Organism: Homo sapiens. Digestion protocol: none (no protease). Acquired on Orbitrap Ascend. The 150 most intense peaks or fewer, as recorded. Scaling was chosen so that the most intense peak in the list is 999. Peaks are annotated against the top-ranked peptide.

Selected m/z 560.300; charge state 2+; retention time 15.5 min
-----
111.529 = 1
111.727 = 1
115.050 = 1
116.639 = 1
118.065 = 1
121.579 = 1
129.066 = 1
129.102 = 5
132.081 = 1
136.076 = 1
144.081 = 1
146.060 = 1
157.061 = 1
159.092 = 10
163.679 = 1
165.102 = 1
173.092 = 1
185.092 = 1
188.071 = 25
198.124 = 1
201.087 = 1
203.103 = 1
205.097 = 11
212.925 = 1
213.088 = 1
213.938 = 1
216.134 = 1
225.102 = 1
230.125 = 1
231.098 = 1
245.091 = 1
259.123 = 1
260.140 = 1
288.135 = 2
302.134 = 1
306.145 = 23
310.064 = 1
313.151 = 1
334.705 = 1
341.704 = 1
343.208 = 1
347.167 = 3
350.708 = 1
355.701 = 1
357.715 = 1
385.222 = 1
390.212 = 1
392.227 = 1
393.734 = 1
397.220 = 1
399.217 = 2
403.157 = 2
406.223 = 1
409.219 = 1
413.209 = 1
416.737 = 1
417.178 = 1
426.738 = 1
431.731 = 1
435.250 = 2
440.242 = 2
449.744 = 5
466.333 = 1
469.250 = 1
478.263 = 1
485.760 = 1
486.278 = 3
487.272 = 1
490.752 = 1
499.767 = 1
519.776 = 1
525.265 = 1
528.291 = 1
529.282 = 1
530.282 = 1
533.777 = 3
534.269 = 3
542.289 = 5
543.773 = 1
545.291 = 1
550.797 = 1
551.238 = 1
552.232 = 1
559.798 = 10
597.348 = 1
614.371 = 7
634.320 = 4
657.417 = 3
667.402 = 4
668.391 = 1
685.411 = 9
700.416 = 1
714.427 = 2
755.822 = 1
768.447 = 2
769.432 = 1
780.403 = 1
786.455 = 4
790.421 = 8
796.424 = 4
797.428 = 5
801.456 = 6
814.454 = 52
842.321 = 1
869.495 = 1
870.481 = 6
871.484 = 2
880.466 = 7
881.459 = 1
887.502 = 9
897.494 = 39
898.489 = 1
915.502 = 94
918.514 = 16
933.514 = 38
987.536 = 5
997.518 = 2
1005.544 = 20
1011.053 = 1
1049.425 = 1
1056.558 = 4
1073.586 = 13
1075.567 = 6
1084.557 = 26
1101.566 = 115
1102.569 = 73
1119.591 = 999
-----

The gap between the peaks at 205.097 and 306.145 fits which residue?
The gap amounts to 101.048; the matching residue is threonine (T) at residue mass 101.048.

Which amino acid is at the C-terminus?
W, that is, tryptophan.

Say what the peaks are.
| m/z | ion |
|---|---|
| 159.092 | imm. W |
| 205.097 | y1 |
| 288.135 | y2-H2O |
| 306.145 | y2 |
| 313.151 | b3-NH3 |
| 343.208 | b6++ |
| 399.217 | b7-NH3++ |
| 417.178 | y3-H2O |
| 449.744 | b8-NH3++ |
| 469.250 | b4-NH3 |
| 486.278 | b4 |
| 597.348 | b5-NH3 |
| 614.371 | b5 |
| 634.320 | y5 |
| 657.417 | a6 |
| 667.402 | b6-H2O |
| 668.391 | b6-NH3 |
| 685.411 | b6 |
| 786.455 | a7 |
| 790.421 | y6 |
| 797.428 | b7-NH3 |
| 814.454 | b7 |
| 887.502 | a8 |
| 897.494 | b8-H2O |
| 915.502 | b8 |
| 918.514 | y7 |
| 987.536 | y8-H2O |
| 1005.544 | y8 |
| 1119.591 | parent |

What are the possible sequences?
#1 NSKRKAETW, confident

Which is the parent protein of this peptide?
Serine/threonine-protein kinase 38 (STK38, Q15208), residues 263 to 271; number of other genes with the same peptide: 1.

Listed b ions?
b4, b5, b6, b7 and b8.

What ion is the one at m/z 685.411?
The ion b6 gives the peak at m/z 685.411; it corresponds to the first 6 residues (NSKRKA), charge 1+.

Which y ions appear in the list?
y1, y2, y5, y6, y7 and y8.